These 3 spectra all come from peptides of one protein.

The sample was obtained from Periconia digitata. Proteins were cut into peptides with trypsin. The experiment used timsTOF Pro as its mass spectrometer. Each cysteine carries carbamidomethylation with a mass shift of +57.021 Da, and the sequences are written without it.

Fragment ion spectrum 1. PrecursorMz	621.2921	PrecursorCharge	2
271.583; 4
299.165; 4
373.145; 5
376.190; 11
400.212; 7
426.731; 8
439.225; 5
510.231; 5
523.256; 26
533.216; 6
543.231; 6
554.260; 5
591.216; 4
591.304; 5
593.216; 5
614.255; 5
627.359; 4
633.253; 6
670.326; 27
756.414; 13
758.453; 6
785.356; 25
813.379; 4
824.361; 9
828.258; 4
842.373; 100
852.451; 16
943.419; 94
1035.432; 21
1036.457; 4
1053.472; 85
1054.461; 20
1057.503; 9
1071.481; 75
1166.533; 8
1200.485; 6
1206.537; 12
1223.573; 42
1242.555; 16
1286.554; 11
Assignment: GLQTGDFFGSGR (prob. 99%)
Peaks accounted for:
  299.165 b(3)
  376.190 y(4)
  400.212 b(4)
  439.225 b(5)-H2O
  523.256 y(5)
  554.260 b(6)-H2O
  670.326 y(6)
  785.356 y(7)
  824.361 y(8)-H2O
  842.373 y(8)
  943.419 y(9)
  1053.472 y(10)-H2O
  1054.461 y(10)-NH3
  1071.481 y(10)
  1166.533 y(11)-H2O

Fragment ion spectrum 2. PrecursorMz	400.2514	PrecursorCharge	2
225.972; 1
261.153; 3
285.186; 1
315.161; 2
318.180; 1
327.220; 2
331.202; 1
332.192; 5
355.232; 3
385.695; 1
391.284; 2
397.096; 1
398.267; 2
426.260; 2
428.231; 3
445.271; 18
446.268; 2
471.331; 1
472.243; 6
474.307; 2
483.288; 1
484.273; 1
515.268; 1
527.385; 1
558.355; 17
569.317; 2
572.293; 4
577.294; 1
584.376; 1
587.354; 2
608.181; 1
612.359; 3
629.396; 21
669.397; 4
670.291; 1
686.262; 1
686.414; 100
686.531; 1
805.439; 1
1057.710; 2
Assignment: LGAILANK (prob. 99%)
Peaks accounted for:
  261.153 y(2)
  315.161 y(3)-NH3
  332.192 y(3)
  355.232 b(4)
  445.271 y(4)
  558.355 y(5)
  612.359 y(6)-NH3
  629.396 y(6)
  669.397 y(7)-NH3
  686.414 y(7)

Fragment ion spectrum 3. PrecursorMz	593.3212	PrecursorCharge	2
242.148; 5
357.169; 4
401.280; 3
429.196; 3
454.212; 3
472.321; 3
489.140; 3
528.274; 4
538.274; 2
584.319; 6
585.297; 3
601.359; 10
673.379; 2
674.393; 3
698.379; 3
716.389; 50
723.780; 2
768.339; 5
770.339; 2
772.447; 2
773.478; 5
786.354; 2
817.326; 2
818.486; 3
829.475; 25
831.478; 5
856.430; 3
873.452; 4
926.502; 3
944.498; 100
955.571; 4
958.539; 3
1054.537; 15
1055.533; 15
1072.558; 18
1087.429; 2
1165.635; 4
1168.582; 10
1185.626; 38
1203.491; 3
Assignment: IQDIDEAILR (prob. 99%)
Peaks accounted for:
  242.148 b(2)
  401.280 y(3)
  429.196 int IDEA
  472.321 y(4)
  528.274 y(9)-NH3^2
  584.319 precursor-H2O^2
  601.359 y(5)
  698.379 y(6)-H2O
  716.389 y(6)
  768.339 b(7)-NH3
  829.475 y(7)
  944.498 y(8)
  1054.537 y(9)-H2O
  1055.533 y(9)-NH3
  1072.558 y(9)

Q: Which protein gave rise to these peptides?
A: AAA+ ATPase domain-containing protein (PDIGIT_LOCUS10243, A0A9W4UJK0).

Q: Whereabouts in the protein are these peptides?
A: LGAILANK (58-65), IQDIDEAILR (280-289), GLQTGDFFGSGR (376-387).

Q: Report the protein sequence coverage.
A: 30 of 442 residues; coverage 7%.